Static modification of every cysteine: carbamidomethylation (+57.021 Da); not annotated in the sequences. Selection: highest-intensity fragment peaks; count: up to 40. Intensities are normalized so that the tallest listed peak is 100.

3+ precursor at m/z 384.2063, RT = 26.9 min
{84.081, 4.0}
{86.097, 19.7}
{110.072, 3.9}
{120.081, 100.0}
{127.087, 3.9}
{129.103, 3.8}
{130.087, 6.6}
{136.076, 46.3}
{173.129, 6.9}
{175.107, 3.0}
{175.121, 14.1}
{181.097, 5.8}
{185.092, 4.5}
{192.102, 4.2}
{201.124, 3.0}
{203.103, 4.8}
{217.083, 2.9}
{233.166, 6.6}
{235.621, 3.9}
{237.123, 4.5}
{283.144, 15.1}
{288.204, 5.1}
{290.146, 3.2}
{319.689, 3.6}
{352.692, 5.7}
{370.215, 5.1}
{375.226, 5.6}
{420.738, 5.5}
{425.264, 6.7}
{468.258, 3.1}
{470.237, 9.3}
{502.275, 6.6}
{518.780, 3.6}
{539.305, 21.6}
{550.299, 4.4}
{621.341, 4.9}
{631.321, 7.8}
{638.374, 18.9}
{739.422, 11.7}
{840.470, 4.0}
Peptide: FYTTVNHLR
Est. probability: 0.99
Modified residues: none
Elemental formula: C53H79N15O14
Mass error: +3.5 ppm
Explained intensity: 77%
Backbone bonds with an ion: 8 of 8
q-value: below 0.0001
Order taken from the database: none
Assignments: y1 (175.12); y2 (288.20); y3 (425.26); y4 (539.31); y5 (638.37); y5^2 (319.69); y6 (739.42); y6^2 (370.22); y7 (840.47); y7^2 (420.74); y8^2 (502.28); a2 (283.14); internal TV-28 (173.13); internal TT-28 (175.11); internal TT-18 (185.09); internal TV (201.12); internal TT (203.10); Imm-L/I (86.10); Imm-H (110.07); Imm-F (120.08); Imm-Y (136.08)

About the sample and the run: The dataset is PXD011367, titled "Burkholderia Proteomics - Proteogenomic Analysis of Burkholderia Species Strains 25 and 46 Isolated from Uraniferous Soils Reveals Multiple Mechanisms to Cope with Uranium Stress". Origin (species): Burkholderia sp. H5.7(2011). Experimental condition: strain: SRS-46; genome: SAMN08567954; material: cells; treatment: untreated (no uranium); dose: 0 µM uranium; time: 1 day; medium: 4 M medium with 0.04% yeast extract. For digestion, trypsin was used. The peptides were measured on Q Exactive.